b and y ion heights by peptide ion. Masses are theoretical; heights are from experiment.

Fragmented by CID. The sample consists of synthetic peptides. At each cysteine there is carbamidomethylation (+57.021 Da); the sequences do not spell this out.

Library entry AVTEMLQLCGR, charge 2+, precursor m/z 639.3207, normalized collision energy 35
232.140=24 (y2)
272.160=5 (b3)
317.160=1 (y5++)
392.171=100 (y3)
401.203=8 (b4)
439.223=4 (y7++)
503.744=3 (y8++)
505.255=89 (y4)
532.244=39 (b5)
554.268=99 (y9++)
603.802=12 (y10++)
633.314=53 (y5)
645.328=11 (b6)
746.398=55 (y6)
773.386=50 (b7)
877.438=34 (y7)
886.470=66 (b8)
1006.481=13 (y8)
1046.501=43 (b9)
1103.522=11 (b10)
1107.529=19 (y9)

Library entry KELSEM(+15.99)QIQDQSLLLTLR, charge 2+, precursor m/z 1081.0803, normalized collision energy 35
371.229=3 (b3)
389.251=23 (y3)
458.261=2 (b4)
502.335=25 (y4)
552.274=2 (b9++)
587.304=10 (b5)
593.843=1 (y10++)
615.419=31 (y5)
650.385=1 (y11++)
673.816=1 (b11++)
714.414=1 (y12++)
717.332=2 (b12++)
728.503=14 (y6)
734.339=5 (b6)
787.932=2 (y13++)
815.535=29 (y7)
830.417=3 (b14++)
852.453=1 (y14++)
862.398=10 (b7)
937.482=1 (b16++)
943.594=100 (y8)
952.512=9 (y16++)
975.482=22 (b8)
1058.620=46 (y9)
1103.540=9 (b9)
1186.679=76 (y10)
1218.567=60 (b10)
1299.763=34 (y11)
1346.626=7 (b11)
1427.822=25 (y12)
1433.658=5 (b12)
1546.742=8 (b13)
1574.857=16 (y13)
1659.826=14 (b14)
1703.900=6 (y14)
1772.910=18 (b15)
1790.932=10 (y15)
1873.958=4 (b16)
1904.016=3 (y16)
1987.042=8 (b17)

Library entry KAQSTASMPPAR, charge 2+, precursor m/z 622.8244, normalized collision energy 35
175.119=1 (y1)
200.139=6 (b2)
246.156=1 (y2)
294.161=2 (b6++)
328.198=5 (b3)
343.209=4 (y3)
365.189=3 (y7++)
403.197=9 (b8++)
415.230=1 (b4)
440.262=100 (y4)
459.229=5 (y9++)
500.250=8 (b10++)
516.278=16 (b5)
523.258=9 (y10++)
558.777=27 (y11++)
571.302=38 (y5)
587.315=21 (b6)
658.334=33 (y6)
674.347=10 (b7)
729.371=45 (y7)
805.387=40 (b8)
830.419=31 (y8)
902.440=3 (b9)
917.451=31 (y9)
999.493=7 (b10)
1045.510=23 (y10)
1070.530=10 (b11)
1116.547=32 (y11)

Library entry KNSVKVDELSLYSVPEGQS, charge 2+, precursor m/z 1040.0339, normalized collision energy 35
291.130=1 (y3)
330.177=1 (b3)
420.173=1 (y4)
429.246=1 (b4)
507.285=1 (b9++)
517.225=100 (y5)
550.801=1 (b10++)
557.341=2 (b5)
607.343=1 (b11++)
616.294=8 (y6)
656.409=3 (b6)
688.875=1 (b12++)
703.326=4 (y7)
732.391=1 (b13++)
771.436=10 (b7)
781.925=2 (b14++)
830.451=1 (b15++)
866.389=11 (y8)
875.449=1 (y16++)
894.973=11 (b16++)
900.479=6 (b8)
918.965=1 (y17++)
923.483=3 (b17++)
975.986=1 (y18++)
979.473=7 (y9)
987.513=30 (b18++)
1013.563=19 (b9)
1066.505=2 (y10)
1100.595=7 (b10)
1179.589=2 (y11)
1213.679=19 (b11)
1308.632=2 (y12)
1376.742=25 (b12)
1423.659=1 (y13)
1463.774=9 (b13)
1522.727=1 (y14)
1562.842=96 (b14)
1650.822=3 (y15)
1659.895=1 (b15)
1749.891=1 (y16)
1788.938=1 (b16)
1836.923=1 (y17)
1845.959=1 (b17)
1950.965=1 (y18)

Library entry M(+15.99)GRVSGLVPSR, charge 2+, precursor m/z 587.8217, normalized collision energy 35
175.119=13 (y1)
205.064=2 (b2)
262.151=3 (y2)
274.136=1 (b5++)
286.182=3 (y5++)
302.647=1 (b6++)
358.208=1 (y7++)
359.189=70 (b7++)
359.204=70 (y3)
361.165=12 (b3)
407.743=2 (y8++)
408.723=2 (b8++)
457.250=4 (b9++)
458.272=22 (y4)
460.234=8 (b4)
485.793=5 (y9++)
514.304=9 (y10++)
547.266=46 (b5)
571.356=15 (y5)
604.287=3 (b6)
628.378=23 (y6)
715.410=46 (y7)
717.371=11 (b7)
814.478=59 (y8)
816.440=100 (b8)
913.492=4 (b9)
970.579=12 (y9)
1000.524=29 (b10)
1027.601=7 (y10)

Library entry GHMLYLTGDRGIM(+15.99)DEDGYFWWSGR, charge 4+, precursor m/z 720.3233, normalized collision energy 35
232.140=7 (y2)
253.130=1 (y4++)
319.172=18 (y3)
326.128=2 (b3)
346.169=17 (y5++)
358.183=6 (b6++)
382.190=1 (b10+++)
401.198=2 (b11+++)
419.703=18 (y6++)
437.218=5 (b8++)
438.892=3 (b12+++)
439.212=3 (b4)
501.235=6 (y7++)
505.252=73 (y4)
526.246=2 (b14+++)
529.746=4 (y8++)
569.261=6 (b15+++)
587.259=15 (y9++)
601.293=7 (b11++)
602.276=9 (b5)
626.610=16 (b17+++)
651.781=5 (y10++)
657.835=25 (b12++)
669.288=5 (y16+++)
680.965=27 (b18+++)
688.295=26 (y17+++)
691.331=69 (y5)
709.294=10 (y11++)
715.360=1 (b6)
729.987=11 (b19+++)
731.352=13 (b13++)
759.672=5 (y19+++)
782.812=14 (y12++)
788.866=5 (b14++)
792.014=69 (b20+++)
816.407=6 (b7)
838.399=52 (y6)
839.354=40 (y13++)
851.722=4 (y21+++)
853.387=12 (b15++)
854.040=34 (b21+++)
873.429=7 (b8)
883.051=40 (b22+++)
910.901=21 (b16++)
939.411=42 (b17++)
941.088=5 (y23+++)
945.915=3 (y15++)
988.456=4 (b9)
1001.463=8 (y7)
1003.429=7 (y16++)
1020.943=100 (b18++)
1058.484=2 (y8)
1082.463=6 (y18++)
1094.477=71 (b19++)
1144.557=2 (b10)
1173.511=3 (y9)
1187.517=13 (b20++)
1201.578=3 (b11)
1220.537=1 (y20++)
1302.554=1 (y10)
1314.662=1 (b12)
1342.599=2 (y22++)